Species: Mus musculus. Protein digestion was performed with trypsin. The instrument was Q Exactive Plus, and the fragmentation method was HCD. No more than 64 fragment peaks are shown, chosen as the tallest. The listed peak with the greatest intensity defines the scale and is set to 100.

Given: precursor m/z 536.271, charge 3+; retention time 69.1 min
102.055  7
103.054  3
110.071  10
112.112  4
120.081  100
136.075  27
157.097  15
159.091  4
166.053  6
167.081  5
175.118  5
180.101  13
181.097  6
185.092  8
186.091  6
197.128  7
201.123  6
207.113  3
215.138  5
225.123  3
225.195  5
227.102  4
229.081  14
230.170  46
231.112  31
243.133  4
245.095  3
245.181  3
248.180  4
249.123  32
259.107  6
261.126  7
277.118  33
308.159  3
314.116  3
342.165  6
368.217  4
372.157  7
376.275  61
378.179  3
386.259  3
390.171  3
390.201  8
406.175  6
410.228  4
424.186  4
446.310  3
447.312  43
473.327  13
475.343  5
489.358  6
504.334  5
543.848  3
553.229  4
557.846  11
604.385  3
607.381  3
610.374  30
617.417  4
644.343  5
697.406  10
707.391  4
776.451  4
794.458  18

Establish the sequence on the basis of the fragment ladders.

The precursor ion at m/z 536.271 carries charge 3+, so its neutral mass is 1605.791 Da.

We read the y series from the C-terminus, starting from water plus a proton (19.018):
y1 376.275: +357.257 = K(+229.16)
y2 447.312: +71.037 = A
y3 610.374: +163.062 = Y
y4 697.406: +87.032 = S
y5 794.458: +97.052 = P
From the final y ion to the whole peptide (MH+): 812.34 = an unread stretch

b series read N-terminus first; origin at a proton (1.007):
b2 277.118: +276.111 = a gap consistent with E + F
b3 424.186: +147.068 = F
b4 553.229: +129.043 = E

The complement of y 794.458 lies 260.12 from b 553.229: a gap consistent with L/I + M(+15.99), or P + Y

Combined: <gap 276.111>FE<gap 260.12>PSYAK(+229.16). These steps give only the mass of each gap.

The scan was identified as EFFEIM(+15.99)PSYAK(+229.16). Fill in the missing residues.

- EF: calculated 276.111, observed 276.111
- IM(+15.99): calculated 260.119, observed 260.12
The peptide's calculated mass is 1605.795 Da.

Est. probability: 0.99
Explained peaks:
  102.055 a1
  120.081 F immonium
  136.075 Y immonium
  157.097 int(PS-CO)
  167.081 int(PS-H2O)
  185.092 int(PS)
  215.138 int(EI-CO)
  225.123 int(EI-H2O)
  230.170 intact tag
  243.133 int(EI)
  245.095 int(M(+15.99)P)
  249.123 a2
  259.107 b2-H2O
  261.126 int(IM(+15.99))
  277.118 b2
  372.157 int(EIM(+15.99)-H2O)
  376.275 y1
  390.171 int(EIM(+15.99))
  390.201 int(FEI)
  406.175 b3-H2O
  424.186 b3
  447.312 y2
  553.229 b4
  610.374 y3
  697.406 y4
  776.451 y5-H2O
  794.458 y5